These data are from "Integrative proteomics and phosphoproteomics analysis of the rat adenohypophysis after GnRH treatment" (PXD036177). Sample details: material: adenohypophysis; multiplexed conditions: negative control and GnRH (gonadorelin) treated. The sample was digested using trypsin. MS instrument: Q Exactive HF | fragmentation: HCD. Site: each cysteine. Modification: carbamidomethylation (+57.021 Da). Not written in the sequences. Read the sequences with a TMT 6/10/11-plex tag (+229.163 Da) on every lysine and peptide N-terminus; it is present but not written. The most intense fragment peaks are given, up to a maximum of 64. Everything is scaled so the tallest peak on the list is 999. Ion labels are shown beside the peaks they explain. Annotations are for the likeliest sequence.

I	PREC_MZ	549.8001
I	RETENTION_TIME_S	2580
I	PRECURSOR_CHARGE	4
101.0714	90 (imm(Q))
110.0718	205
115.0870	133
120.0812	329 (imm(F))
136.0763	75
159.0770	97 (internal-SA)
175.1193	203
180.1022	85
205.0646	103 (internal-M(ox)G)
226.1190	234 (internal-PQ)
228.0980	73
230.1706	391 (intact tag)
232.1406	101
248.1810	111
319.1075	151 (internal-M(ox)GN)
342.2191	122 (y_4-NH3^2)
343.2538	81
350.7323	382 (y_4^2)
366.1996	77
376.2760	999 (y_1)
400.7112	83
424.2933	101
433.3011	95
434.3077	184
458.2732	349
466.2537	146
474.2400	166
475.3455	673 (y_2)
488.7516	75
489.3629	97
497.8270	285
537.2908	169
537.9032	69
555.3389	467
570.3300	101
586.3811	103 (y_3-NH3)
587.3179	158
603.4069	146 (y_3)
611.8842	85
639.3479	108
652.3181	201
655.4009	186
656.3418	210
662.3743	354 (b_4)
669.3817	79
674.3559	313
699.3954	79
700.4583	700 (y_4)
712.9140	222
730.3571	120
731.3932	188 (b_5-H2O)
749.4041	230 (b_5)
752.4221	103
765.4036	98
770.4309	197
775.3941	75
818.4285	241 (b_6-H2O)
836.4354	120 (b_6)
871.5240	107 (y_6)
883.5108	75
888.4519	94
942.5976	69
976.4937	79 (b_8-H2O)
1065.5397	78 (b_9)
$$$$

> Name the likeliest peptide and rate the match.
FGDLSSASAIM(ox)GNPQVK
Confidence: 0.99

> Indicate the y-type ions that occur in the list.
y1, y2, y3, y4 and y6.